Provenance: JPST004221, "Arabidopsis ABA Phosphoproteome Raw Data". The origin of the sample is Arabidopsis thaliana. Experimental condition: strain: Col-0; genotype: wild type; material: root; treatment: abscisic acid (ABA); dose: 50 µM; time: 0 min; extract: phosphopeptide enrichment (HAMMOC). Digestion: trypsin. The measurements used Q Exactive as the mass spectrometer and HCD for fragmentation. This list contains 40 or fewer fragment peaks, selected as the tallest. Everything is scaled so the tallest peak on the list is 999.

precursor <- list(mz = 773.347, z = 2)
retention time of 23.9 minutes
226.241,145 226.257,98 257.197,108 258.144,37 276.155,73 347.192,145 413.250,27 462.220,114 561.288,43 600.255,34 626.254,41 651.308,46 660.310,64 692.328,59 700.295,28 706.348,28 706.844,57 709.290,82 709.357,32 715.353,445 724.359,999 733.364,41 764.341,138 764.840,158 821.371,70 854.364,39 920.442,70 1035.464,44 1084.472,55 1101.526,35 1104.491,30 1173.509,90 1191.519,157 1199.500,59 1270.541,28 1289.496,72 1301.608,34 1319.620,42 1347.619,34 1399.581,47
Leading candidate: KKSS(+79.97)DVEMVDAEK (prob. 0.75); else KKS(+79.97)SDVEMVDAEK (prob. 0.25)
What each peak is (first sequence): 276.155 y2; 347.192 y3; 462.220 y4; 561.288 y5; 692.328 y6; 821.371 y7; 920.442 y8; 1035.464 y9; 1289.496 y11; 257.197 b2; 626.254 b5; 854.364 b7; 1084.472 b9; 1199.500 b10; 600.255 b10^2+; 1270.541 b11; 1399.581 b12; 700.295 b12^2+; 258.144 y2-H2O; 1104.491 y10-H3PO4; 1191.519 y11-H3PO4; 1319.620 y12-H3PO4; 660.310 y12-H3PO4^2+; 413.250 b4-H3PO4; 1101.526 b10-H3PO4; 1301.608 b12-H3PO4; 651.308 b12-H3PO4^2+; 724.359 prec-H3PO4^2+; 764.341 prec-H2O^2+; 764.840 prec-NH3^2+